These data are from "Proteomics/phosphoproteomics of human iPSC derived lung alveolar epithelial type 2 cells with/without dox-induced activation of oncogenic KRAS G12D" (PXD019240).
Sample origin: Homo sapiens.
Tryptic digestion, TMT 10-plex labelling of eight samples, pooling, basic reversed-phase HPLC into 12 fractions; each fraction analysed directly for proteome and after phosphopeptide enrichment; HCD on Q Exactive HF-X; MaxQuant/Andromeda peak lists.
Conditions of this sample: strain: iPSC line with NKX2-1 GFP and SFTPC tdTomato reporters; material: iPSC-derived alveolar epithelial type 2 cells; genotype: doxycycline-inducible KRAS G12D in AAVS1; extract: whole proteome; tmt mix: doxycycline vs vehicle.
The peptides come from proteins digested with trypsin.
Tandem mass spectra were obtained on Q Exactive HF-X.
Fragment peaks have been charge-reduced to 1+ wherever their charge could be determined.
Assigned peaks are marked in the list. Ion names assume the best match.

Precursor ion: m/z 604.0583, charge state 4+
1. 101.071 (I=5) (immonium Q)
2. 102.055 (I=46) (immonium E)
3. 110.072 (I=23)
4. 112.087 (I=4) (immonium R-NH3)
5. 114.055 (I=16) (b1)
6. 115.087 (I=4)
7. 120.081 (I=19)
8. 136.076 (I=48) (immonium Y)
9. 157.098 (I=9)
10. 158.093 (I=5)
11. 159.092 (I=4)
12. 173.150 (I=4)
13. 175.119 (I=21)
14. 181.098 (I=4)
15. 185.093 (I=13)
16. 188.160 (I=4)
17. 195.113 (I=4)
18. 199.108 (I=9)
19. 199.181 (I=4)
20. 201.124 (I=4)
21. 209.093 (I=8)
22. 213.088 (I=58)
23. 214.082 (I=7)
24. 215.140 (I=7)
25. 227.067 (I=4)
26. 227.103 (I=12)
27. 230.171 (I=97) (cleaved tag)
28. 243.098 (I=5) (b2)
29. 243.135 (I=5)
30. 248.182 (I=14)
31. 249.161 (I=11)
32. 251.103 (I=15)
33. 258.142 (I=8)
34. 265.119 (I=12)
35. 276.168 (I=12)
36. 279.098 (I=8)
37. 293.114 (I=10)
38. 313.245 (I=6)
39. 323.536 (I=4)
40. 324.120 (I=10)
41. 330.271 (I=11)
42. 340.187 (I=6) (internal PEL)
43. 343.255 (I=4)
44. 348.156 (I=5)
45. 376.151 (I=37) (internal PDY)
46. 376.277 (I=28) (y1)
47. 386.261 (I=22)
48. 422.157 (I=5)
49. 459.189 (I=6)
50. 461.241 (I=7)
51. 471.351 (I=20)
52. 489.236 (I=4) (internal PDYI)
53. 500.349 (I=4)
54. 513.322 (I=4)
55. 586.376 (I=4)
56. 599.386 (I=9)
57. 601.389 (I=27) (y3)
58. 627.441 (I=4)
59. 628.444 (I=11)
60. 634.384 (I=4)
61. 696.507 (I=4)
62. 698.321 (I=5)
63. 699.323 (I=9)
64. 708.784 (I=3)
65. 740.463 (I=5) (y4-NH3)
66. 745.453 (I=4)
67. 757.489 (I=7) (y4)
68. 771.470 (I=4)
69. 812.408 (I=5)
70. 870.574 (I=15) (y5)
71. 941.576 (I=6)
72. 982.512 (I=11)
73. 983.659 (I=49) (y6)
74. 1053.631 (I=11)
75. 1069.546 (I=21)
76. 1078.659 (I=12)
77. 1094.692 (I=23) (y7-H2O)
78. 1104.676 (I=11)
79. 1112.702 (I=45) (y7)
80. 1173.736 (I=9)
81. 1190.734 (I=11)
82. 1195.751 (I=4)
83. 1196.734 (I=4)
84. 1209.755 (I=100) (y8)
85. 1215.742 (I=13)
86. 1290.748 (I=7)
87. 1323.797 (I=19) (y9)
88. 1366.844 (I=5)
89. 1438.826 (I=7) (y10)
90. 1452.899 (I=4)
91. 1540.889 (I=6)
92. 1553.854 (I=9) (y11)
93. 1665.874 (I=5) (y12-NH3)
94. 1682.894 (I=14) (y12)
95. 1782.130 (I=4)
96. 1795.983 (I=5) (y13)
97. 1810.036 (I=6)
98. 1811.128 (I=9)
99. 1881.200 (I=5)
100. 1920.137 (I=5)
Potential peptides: {"[Acetyl]-AEPDYIEDDNPELIRPQK[TMT6plex]": "high"}
Molecular formula: C103[13C]4H166N25[15N]O37
Error: +1.2 ppm
Backbone bonds with an ion: 14 of 17
Organism: Homo sapiens
Neutral mass: 2412.204 Da